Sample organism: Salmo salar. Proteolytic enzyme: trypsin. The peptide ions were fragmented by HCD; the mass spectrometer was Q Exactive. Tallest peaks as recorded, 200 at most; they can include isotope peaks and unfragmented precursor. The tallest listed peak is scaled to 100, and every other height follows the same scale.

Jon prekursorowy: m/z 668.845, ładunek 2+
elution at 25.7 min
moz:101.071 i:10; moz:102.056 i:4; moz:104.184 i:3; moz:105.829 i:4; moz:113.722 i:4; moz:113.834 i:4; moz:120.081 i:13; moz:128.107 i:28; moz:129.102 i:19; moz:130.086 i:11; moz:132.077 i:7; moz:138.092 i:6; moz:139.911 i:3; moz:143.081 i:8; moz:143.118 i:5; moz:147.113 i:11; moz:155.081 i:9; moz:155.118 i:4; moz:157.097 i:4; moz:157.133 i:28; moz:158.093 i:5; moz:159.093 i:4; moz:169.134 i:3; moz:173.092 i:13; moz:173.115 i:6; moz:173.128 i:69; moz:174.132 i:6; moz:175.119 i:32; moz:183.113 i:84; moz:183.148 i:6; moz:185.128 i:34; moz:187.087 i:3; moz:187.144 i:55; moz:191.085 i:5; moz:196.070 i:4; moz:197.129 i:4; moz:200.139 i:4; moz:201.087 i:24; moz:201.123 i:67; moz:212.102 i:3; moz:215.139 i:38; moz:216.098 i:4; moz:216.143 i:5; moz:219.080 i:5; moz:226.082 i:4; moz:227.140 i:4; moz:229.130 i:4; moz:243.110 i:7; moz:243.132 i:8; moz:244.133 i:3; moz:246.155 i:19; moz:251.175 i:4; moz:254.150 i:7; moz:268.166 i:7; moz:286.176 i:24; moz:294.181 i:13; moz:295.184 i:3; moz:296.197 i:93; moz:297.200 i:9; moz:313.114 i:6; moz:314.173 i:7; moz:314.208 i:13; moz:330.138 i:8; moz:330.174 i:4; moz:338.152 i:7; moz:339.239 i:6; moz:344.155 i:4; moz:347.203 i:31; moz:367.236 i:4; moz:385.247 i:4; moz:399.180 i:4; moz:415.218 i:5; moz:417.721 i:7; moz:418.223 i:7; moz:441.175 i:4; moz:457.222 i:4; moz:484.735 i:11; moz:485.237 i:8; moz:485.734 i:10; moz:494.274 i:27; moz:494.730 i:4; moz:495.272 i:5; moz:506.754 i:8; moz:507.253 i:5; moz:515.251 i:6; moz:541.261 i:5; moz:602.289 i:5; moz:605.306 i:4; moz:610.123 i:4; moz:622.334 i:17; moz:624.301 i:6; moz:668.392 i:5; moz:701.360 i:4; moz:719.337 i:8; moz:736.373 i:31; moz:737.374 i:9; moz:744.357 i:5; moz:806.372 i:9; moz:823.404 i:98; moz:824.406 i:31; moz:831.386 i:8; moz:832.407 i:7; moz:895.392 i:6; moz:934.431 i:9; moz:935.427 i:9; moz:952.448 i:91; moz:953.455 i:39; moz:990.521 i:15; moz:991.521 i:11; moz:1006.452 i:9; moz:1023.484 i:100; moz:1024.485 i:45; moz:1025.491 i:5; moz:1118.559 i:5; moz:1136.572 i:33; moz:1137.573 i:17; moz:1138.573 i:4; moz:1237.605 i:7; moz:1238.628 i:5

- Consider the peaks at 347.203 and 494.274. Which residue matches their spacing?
  Difference 147.071, in line with phenylalanine (F) (residue mass 147.068).

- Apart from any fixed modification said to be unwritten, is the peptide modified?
  No, none.

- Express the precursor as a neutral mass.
  1335.675 Da [(m/z − 1.00728) × 2].

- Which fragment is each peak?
  175.119 (y1+) | 246.155 (y2+) | 347.203 (y3+) | 494.274 (y4+) | 622.334 (y5+) | 736.373 (y6+) | 823.404 (y7+) | 952.448 (y8+) | 1023.484 (y9+) | 1136.572 (y10+) | 1237.605 (y11+) | 201.123 (b2+) | 314.208 (b3+) | 385.247 (b4+) | 158.093 (y1-NH3+) | 229.130 (y2-NH3+) | 330.174 (y3-NH3+) | 605.306 (y5-NH3+) | 806.372 (y7-NH3+) | 934.431 (y8-H2O+) | 1006.452 (y9-NH3+) | 1118.559 (y10-H2O+) | 183.113 (b2-H2O+) | 296.197 (b3-H2O+) | 367.236 (b4-H2O+) | 173.128 (a2+) | 155.081 (internal TA-H2O) | 157.133 (internal LA-CO) | 173.092 (internal TA) | 185.128 (internal LA) | 187.144 (internal TL-CO) | 197.129 (internal TL-H2O) | 201.087 (internal AE) | 215.139 (internal TL) | 243.110 (internal NQ) | 268.166 (internal TLA-H2O) | 286.176 (internal TLA) | 314.173 (internal LAE) | 415.218 (internal TLAE) | 101.071 (immonium Q) | 102.056 (immonium E) | 120.081 (immonium F) | 174.132 (a2+ isotope) | 216.143 (internal TL isotope) | 297.200 (b3-H2O+ isotope) | 737.374 (y6+ isotope) | 824.406 (y7+ isotope) | 935.427 (y8-H2O+ isotope) | 953.455 (y8+ isotope) | 1024.485 (y9+ isotope) | 1025.491 (y9+ 2nd isotope) | 1137.573 (y10+ isotope) | 1138.573 (y10+ 2nd isotope)

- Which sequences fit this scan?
  1) VTLAESNQFTAR	99%

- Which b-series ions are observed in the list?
  b2, b3 and b4.

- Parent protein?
  Alpha-2-macroglobulin isoform X1 (LOC106612540, A0ABM3FAX4), residues 865 to 876 (not unique: other genes encoding it, 1).

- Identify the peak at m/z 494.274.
  Ion: y4+. m/z: 494.274. Corresponds to the last 4 residues (FTAR), charge 1+.

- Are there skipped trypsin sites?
  Zero missed sites.